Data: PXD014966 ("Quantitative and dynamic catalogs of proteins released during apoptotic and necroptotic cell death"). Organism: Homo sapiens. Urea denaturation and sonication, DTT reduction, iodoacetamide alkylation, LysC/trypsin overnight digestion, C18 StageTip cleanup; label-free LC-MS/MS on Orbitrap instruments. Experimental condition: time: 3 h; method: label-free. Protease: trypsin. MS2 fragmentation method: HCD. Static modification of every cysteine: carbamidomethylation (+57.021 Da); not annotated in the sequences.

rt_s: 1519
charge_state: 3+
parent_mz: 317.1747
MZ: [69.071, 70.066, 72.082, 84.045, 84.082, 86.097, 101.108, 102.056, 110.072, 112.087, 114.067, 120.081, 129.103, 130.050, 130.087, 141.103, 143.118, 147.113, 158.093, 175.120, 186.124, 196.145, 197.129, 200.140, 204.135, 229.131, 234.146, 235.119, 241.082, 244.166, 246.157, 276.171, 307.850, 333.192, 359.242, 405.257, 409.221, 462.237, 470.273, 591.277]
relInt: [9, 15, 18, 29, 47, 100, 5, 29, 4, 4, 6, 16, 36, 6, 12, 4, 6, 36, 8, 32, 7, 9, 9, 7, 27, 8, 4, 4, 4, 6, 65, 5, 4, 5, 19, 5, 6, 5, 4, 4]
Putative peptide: KFGEEIAR
Confidence: 0.99
Modifications: none
Elemental formula: C42H68N12O13
Calculated monoisotopic mass: 948.5029 Da
Share of listed intensity explained: 61%
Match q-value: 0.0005
From protein: Programmed cell death 6-interacting protein (PDCD6IP, Q8WUM4)
Position in protein: 269-276
Matched peaks: 84.05 (E-H2O immonium); 84.08 (K-NH3 immonium); 86.10 (L/I immonium); 101.11 (a1); 102.06 (E immonium); 112.09 (R-NH3 immonium); 120.08 (F immonium); 158.09 (y1-NH3); 175.12 (y1); 229.13 (y2-NH3); 246.16 (y2); 276.17 (b2); 333.19 (b3); 359.24 (y3); 462.24 (b4); 470.27 (y4-H2O); 591.28 (b5)